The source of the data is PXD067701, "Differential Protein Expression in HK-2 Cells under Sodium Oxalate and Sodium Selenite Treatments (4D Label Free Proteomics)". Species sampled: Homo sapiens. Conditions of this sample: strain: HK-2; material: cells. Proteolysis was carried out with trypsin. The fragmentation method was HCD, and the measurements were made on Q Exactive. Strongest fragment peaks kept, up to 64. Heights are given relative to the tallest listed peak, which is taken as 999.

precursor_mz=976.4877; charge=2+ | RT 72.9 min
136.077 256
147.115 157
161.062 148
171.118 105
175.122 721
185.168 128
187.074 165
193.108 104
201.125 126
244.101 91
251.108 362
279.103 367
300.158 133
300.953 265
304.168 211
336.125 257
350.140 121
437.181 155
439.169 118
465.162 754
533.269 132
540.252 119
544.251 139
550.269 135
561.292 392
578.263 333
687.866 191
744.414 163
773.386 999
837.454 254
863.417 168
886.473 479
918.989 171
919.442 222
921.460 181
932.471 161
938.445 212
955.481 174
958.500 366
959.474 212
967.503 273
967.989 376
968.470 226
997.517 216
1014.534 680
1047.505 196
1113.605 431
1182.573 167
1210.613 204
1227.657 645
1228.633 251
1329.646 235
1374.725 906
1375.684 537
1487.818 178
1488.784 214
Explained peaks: 175.122 -> y1 +R | 304.168 -> y2 +E | 773.386 -> y6 | 886.473 -> y7 +L | 1014.534 -> y8 +Q | 1113.605 -> y9 +V | 1227.657 -> y10 +N | 1374.725 -> y11 +F | 687.866 -> y11 2+ | 1487.818 -> y12 +I | 744.414 -> y12 2+ | 837.454 -> y14 2+ +GE | 918.989 -> y15 2+ +Y | 279.103 -> b2 +DY | 336.125 -> b3 +G | 465.162 -> b4 +E | 578.263 -> b5 +I | 938.445 -> b8 +FNV | 997.517 -> y8-NH3 | 1210.613 -> y10-NH3 | 251.108 -> a2 | 967.989 -> p-NH3 2+ | 187.074 -> internal-GE | 300.158 -> internal-GEI | 350.140 -> internal-YGE | 136.077 -> immonium Y
Hits: {"DYGEIFNVQLPDKEER": "secure, 99%"}
PTMs: none
Precursor error: +14.6 ppm
Backbone bonds with an ion: 12 of 15
From protein: ATPase family AAA domain-containing protein 2 (ATAD2, Q6PL18)
Protein positions: 914-929
Neutral mass: 1950.961 Da